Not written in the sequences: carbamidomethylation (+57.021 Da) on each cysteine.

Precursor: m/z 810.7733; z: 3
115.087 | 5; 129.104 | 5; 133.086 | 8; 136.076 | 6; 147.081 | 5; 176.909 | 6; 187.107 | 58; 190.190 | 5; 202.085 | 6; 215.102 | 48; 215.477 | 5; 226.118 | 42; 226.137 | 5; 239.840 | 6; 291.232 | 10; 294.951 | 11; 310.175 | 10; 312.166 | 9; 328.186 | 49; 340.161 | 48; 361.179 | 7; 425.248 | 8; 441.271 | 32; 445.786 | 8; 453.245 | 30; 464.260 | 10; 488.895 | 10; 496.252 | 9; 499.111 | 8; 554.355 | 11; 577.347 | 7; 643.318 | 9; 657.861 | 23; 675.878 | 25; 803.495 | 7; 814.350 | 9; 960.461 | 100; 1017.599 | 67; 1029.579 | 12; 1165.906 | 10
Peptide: DVLLLVHNLPQNLPGYFWYK isolated at M+1 90%
Modified residues: none
Theoretical neutral mass: 2428.2943 Da
Precursor neutral mass: 2429.298 Da (M+1 peak)
Order not shown by the fragments: D1-V2, V6-L9, P10-L13, P14-Y16, Y19-K20
Peak labels: 310.18 -> y2 +YK; 496.25 -> y3 +W; 643.32 -> y4 +F; 960.46 -> y7 +PGY; 215.10 -> b2 +DV; 328.19 -> b3 +L; 441.27 -> b4 +L; 554.36 -> b5 +L; 1017.60 -> b9; 147.08 -> y2-NH3++; 187.11 -> a2; 226.12 -> int. PQ; 340.16 -> int. PQN; 453.25 -> int. NLPQ; 464.26 -> int. LVHN; 814.35 -> int. PGYFWY; 136.08 -> immonium Y

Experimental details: Biological source: Homo sapiens. The digest was prepared with trypsin. For these spectra the fragmentation method was HCD.